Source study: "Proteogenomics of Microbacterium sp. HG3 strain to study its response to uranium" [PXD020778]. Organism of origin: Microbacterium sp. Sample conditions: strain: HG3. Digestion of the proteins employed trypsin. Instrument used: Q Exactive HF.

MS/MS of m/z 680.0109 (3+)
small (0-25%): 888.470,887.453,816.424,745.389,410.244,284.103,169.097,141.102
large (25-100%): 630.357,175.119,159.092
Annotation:
* 159.092 = imm W
* 630.357 = y6
* 175.119 = y1
* 816.424 = y8
* 745.389 = y7
* 169.097 = PA internal
* 284.103 = b2-NH3
* 887.453 = y9
* 141.102 = PA-CO internal
Plausible peptides:
* WNPAIQPASWAAN(+0.98)GLLGDR | 90%
Formula: C92H136N26O27
Theoretical neutral mass: 2037.0068 Da
Precursor error: +2.0 ppm
Backbone bonds with an ion: 5 of 18